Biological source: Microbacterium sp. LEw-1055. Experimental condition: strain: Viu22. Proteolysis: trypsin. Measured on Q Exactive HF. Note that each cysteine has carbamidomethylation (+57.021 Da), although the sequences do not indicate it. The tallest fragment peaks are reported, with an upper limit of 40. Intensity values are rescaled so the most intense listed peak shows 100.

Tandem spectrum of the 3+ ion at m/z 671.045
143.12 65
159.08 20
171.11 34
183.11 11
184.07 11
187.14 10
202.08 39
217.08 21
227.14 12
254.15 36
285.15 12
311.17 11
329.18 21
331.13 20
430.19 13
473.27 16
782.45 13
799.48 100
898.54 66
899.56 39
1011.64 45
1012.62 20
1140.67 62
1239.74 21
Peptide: GTLGINSEVEIVGLRPTQK - 90%
Elemental formula: C87H151N25O29
Calculated monoisotopic mass: 2010.1110 Da
Bond coverage: 8 of 18
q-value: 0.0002
Assigned peaks: 143.12 (internal LG-28); 159.08 (b2); 171.11 (internal LG); 184.07 (internal NS-18); 202.08 (internal NS); 217.08 (internal SE); 254.15 (b3-18); 285.15 (internal GIN); 311.17 (b4-18); 329.18 (b4); 331.13 (internal NSE); 430.19 (internal NSEV); 473.27 (y4); 782.45 (y7-17); 799.48 (y7); 898.54 (y8); 1011.64 (y9); 1140.67 (y10); 1239.74 (y11)